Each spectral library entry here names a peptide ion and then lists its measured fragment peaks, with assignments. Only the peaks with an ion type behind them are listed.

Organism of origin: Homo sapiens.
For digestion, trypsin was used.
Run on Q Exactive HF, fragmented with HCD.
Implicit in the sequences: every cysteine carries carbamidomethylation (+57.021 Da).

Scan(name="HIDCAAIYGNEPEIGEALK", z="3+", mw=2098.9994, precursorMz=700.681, data={
    147.114: (17, "y1"),
    249.161: (13, "int(IY-CO)"),
    251.153: (13, "b2"),
    277.157: (18, "int(IY)"),
    335.139: (13, "int(YGN)"),
    428.745: (20, "y8^2+"),
    517.302: (27, "y5"),
    597.257: (32, "b5"),
    630.391: (20, "y6"),
    640.288: (13, "a6"),
    668.285: (92, "b6"),
    753.375: (15, "a7"),
    759.428: (11, "y7"),
    781.368: (76, "b7"),
    783.358: (12, "b14-H2O^2+"),
    856.480: (100, "y8"),
    944.453: (11, "b8"),
    1139.578: (12, "y11-NH3"),
    1156.606: (20, "y11")
})
Assignment confidence: 99%

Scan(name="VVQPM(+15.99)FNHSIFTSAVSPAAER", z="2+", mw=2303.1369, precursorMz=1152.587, data={
    175.120: (38, "y1"),
    543.294: (32, "y5"),
    630.324: (42, "y6"),
    800.415: (14, "y8"),
    887.465: (22, "y9"),
    957.474: (71, "y18-CH4SO^2+"),
    980.471: (16, "y18-H2O^2+"),
    988.509: (27, "y10"),
    989.476: (100, "y18^2+"),
    1044.502: (14, "y19-H2O^2+"),
    1044.996: (23, "y19-NH3^2+"),
    1135.571: (60, "y11"),
    1143.552: (27, "parent-H2O^2+"),
    1248.658: (25, "y12"),
    1335.684: (50, "y13"),
    1472.734: (30, "y14"),
    1586.778: (20, "y15"),
    1913.951: (20, "y18-CH4SO")
})
Assignment confidence: 99%

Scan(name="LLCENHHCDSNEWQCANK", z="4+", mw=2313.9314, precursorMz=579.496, data={
    159.093: (100, "imm(W)"),
    199.181: (36, "a2"),
    227.177: (13, "b2"),
    244.132: (6, "y2-NH3"),
    261.156: (19, "y2"),
    332.193: (15, "y3"),
    346.118: (6, "int(CAN)"),
    475.193: (7, "y4-NH3"),
    492.226: (53, "y4"),
    590.236: (10, "b9^2+"),
    603.261: (49, "y5-NH3"),
    620.284: (42, "y5"),
    681.775: (13, "b11-H2O^2+"),
    690.778: (32, "b11^2+"),
    746.300: (6, "b12-H2O^2+"),
    746.780: (8, "b12-NH3^2+"),
    755.303: (47, "b12^2+"),
    806.362: (18, "y6")
})
Assignment confidence: 99%